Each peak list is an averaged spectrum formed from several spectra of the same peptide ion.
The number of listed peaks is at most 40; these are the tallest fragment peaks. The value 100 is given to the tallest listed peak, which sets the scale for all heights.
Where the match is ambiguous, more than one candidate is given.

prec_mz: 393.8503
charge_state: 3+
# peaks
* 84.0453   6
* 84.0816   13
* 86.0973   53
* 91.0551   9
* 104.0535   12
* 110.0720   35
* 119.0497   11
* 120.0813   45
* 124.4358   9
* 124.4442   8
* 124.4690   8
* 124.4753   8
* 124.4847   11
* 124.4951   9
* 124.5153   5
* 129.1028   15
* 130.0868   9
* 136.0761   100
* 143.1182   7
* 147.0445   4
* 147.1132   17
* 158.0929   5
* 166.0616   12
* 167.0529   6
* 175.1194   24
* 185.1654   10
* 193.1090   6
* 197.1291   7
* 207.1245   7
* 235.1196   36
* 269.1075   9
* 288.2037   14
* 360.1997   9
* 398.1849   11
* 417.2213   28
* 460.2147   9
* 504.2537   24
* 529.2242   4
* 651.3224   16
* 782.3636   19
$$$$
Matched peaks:
* 175.1194 = y1 +R
* 360.1997 = y3 +GQ
* 417.2213 = y4 +G
* 504.2537 = y5 +S
* 651.3224 = y6 +F
* 782.3636 = y7 +M
* 460.2147 = y8++ +H
* 398.1849 = b3 +YPH
* 529.2242 = b4 +M
* 158.0929 = y1-NH3
* 207.1245 = internal PH-CO
* 235.1196 = internal PH
* 269.1075 = internal HM
* 84.0453 = imm. Q-NH3
* 104.0535 = imm. M
* 110.0720 = imm. H
* 120.0813 = imm. F
* 136.0761 = imm. Y
Leading candidate: YPHMFSGGQR
Match probability: 0.99
Intensity explained: 62%
Bond coverage: 7 of 9
Protein: Dipeptide transport ATP-binding protein DppF (dppF, P37313)
Residues whose order the peaks leave open: Y1-P2, G8-Q9

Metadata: Sample from Escherichia coli. Fragmentation: HCD.